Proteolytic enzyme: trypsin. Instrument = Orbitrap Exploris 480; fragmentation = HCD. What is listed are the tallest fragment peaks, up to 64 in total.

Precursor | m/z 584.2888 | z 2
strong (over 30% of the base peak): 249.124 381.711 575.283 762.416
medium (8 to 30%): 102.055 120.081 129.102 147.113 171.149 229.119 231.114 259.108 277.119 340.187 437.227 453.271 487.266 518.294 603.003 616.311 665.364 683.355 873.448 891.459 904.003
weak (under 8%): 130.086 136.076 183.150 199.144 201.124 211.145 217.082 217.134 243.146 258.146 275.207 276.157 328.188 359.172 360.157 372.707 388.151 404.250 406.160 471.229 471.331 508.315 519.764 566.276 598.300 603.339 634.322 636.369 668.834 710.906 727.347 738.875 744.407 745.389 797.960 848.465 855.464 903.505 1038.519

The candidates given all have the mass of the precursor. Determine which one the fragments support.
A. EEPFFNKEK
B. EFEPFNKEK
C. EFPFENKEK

EFEPFNKEK, labeled B.

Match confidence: very strong
Fragment annotation: a1 (102.06); immonium F (120.08); y1-H2O (129.10); y1-NH3 (130.09); y1 (147.11); int. NK (243.15); a2 (249.12); y2-H2O (258.15); b2-H2O (259.11); y2 (276.16); b2 (277.12); int. PFN (359.17); y6-H2O(2+) (372.71); y6(2+) (381.71); b3-H2O (388.15); y3 (404.25); b3 (406.16); y7-H2O(2+) (437.23); int. PFNK (487.27); y4 (518.29); y8(2+) (519.76); parent-H2O(2+) (575.28); int. PFNKE (616.31); y5 (665.36); y6-H2O (744.41); y6-NH3 (745.39); y6 (762.42); y7-H2O (873.45); y7 (891.46); y8 (1038.52)